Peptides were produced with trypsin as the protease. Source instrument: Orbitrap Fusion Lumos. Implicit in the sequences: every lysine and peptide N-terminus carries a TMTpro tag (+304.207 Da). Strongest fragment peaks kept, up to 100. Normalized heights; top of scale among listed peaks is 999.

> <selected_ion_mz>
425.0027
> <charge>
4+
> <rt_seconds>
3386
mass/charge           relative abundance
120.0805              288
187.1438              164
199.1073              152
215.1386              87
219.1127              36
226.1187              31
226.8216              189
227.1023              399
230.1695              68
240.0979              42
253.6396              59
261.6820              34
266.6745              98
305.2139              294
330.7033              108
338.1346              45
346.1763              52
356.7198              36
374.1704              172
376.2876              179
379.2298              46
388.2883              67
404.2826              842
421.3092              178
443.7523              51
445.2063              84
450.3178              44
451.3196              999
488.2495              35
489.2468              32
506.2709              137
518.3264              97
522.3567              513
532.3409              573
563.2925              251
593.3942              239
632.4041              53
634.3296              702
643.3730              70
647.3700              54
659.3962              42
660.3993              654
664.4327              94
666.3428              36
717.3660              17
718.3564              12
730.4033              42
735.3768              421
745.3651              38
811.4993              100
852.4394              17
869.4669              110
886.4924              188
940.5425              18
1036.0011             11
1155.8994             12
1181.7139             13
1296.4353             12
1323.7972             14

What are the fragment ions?
451.3196 [y1], 404.2826 [b1], 660.3993 [b3], 532.3409 [b2], 522.3567 [y2], 227.1023 [internal PE], 305.2139 [intact tag], 120.0805 [Imm-F], 593.3942 [y3], 886.4924 [b5], 376.2876 [a1], 374.1704 [internal PEF], 199.1073 [internal PE-CO], 869.4669 [b5-NH3], 811.4993 [y5], 664.4327 [y4], 445.2063 [internal PEFA], 643.3730 [b3-NH3], 632.4041 [a3], 219.1127 [internal FA], 261.6820 [y2^2], 226.1187 [internal QP], 940.5425 [y6]

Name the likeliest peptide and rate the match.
{"VQQPEFAAAK": "99%"}

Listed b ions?
b1, b2, b3 and b5.